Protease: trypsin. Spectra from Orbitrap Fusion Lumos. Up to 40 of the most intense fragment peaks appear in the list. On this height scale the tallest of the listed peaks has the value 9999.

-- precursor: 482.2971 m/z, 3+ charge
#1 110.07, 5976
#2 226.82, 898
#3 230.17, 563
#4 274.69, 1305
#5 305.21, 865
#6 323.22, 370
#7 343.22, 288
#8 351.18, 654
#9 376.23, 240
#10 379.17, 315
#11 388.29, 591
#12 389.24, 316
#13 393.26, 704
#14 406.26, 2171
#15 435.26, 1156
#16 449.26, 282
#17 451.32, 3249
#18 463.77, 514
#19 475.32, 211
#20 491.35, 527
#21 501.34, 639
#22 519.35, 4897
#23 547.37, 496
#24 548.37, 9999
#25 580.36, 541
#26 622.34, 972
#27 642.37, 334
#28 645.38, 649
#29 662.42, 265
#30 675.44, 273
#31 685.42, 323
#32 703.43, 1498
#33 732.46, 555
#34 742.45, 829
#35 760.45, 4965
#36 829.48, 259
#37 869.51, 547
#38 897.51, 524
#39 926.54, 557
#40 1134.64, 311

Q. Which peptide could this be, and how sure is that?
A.
- (tmtpro)-TLPSGHPK(tmtpro) (99%)

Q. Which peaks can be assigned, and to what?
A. 451.32 is y(1); 548.37 is y(2); 274.69 is y(2)(2+); 343.22 is y(3)(2+); 742.45 is y(4); 829.48 is y(5); 926.54 is y(6); 463.77 is y(6)(2+); 406.26 is b(1); 519.35 is b(2); 703.43 is b(4); 760.45 is b(5); 897.51 is b(6); 449.26 is b(6)(2+); 501.34 is b(2)-18; 491.35 is a(2); 675.44 is a(4); 732.46 is a(5); 869.51 is a(6); 379.17 is PSGH internal; 110.07 is Imm-H; 305.21 is intact tag

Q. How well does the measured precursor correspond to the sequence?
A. Theoretical m/z = 482.2971, thus error = 0.0 ppm.

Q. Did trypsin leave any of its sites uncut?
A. Zero missed sites.

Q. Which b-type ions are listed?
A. b1, b2, b4, b5 and b6.